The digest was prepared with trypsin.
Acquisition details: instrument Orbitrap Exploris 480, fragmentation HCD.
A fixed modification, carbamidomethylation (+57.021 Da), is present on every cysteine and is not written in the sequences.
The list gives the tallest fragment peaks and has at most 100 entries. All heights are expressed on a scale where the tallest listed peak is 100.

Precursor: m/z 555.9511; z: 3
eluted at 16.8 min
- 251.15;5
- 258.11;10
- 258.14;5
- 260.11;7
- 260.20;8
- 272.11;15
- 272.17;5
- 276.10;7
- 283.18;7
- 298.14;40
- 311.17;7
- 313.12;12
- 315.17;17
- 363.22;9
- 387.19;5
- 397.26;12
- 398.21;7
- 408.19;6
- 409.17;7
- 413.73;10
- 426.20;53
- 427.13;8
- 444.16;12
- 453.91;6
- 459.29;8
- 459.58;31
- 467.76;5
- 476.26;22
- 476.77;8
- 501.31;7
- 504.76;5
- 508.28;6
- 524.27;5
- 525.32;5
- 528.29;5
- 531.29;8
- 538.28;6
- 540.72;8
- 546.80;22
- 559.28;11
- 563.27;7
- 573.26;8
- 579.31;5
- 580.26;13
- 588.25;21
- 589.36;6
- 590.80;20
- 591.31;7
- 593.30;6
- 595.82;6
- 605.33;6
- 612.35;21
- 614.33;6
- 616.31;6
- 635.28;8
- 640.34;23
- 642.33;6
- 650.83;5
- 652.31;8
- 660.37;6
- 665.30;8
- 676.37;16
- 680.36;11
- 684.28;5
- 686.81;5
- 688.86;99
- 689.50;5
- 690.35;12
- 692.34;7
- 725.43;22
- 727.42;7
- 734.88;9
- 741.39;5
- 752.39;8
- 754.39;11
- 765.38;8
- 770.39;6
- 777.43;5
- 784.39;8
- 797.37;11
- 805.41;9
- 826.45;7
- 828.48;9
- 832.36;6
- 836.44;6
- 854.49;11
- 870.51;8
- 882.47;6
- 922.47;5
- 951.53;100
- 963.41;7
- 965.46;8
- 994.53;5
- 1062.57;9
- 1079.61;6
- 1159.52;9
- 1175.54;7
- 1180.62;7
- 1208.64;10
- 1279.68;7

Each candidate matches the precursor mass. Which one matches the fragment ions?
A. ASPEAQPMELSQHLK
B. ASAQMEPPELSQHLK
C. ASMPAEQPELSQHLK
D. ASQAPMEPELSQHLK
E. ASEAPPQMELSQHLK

Answer C: ASMPAEQPELSQHLK. Matching b and y ions: 8 for A, 10 for B, 14 for C, 11 for D and 8 for E.

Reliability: 90%
Peak identities:
* 951.53 = y_8
* 688.86 = y_12²⁺
* 426.20 = internal-PAEQ
* 298.14 = internal-PAE
* 459.58 = y_12³⁺
* 640.34 = y_11²⁺
* 725.43 = y_6
* 476.26 = y_8²⁺
* 612.35 = y_5
* 272.11 = b_3-H2O
* 397.26 = y_3
* 754.39 = y_13²⁺
* 854.49 = y_7
* 1208.64 = y_10
* 1062.57 = y_9-NH3
* 363.22 = y_6²⁺
* 531.29 = y_9-H2O²⁺
* 260.20 = y_2
* 692.34 = internal-PELSQH
* 1279.68 = y_11
* 595.82 = y_10-H2O²⁺
* 508.28 = y_4-NH3
* 467.76 = y_8-NH3²⁺
* 525.32 = y_4